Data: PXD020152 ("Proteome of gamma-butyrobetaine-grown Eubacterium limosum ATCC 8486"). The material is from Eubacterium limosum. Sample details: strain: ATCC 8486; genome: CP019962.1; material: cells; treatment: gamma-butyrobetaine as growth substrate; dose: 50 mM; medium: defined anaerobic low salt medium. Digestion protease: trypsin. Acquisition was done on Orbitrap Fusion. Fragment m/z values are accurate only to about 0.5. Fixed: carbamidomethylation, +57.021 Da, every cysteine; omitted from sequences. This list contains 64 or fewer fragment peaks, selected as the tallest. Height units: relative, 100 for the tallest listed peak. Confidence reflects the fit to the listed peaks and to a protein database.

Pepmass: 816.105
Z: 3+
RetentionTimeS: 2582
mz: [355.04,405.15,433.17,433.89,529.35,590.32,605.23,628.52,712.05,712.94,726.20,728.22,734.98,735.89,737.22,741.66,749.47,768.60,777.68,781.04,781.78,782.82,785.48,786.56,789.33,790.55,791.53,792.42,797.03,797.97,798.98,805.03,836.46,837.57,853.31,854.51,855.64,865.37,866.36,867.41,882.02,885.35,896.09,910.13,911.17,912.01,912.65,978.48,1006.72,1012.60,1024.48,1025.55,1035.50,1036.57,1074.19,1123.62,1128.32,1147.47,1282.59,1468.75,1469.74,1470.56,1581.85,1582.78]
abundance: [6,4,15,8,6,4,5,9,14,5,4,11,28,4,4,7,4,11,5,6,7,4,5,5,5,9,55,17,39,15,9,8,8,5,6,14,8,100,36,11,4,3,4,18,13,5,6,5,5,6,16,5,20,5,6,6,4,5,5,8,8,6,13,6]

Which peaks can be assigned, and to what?
405.15 y3; 433.17 y7^2; 529.35 b5; 605.23 y5; 628.52 b6; 712.05 y12^2; 734.98 b14^2; 768.60 y13^2; 791.53 b15^2; 797.03 y14^2; 836.46 b8-H2O; 853.31 y15^2; 854.51 b8; 855.64 b8 iso1; 865.37 y7; 866.36 y7 iso1; 910.13 y16^2; 912.65 b17-H2O^2; 978.48 y8; 1006.72 b10-H2O; 1012.60 b19-H2O^2; 1024.48 b10; 1025.55 b10 iso1; 1035.50 y9; 1036.57 y9 iso1; 1074.19 y19^2; 1123.62 y20^2; 1147.47 y10-NH3; 1282.59 b12; 1468.75 b14; 1469.74 b14 iso1; 1581.85 b15; 1582.78 b15 iso1

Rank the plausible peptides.
SIVTQVLLGIEEEGLPYSLEEK, probability 0.99

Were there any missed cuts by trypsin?
None present.

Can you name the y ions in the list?
y3, y5, y7, y8, y9, y12, y13, y14, y15, y16, y19 and y20.

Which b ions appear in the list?
b5, b6, b8, b10, b12, b14 and b15.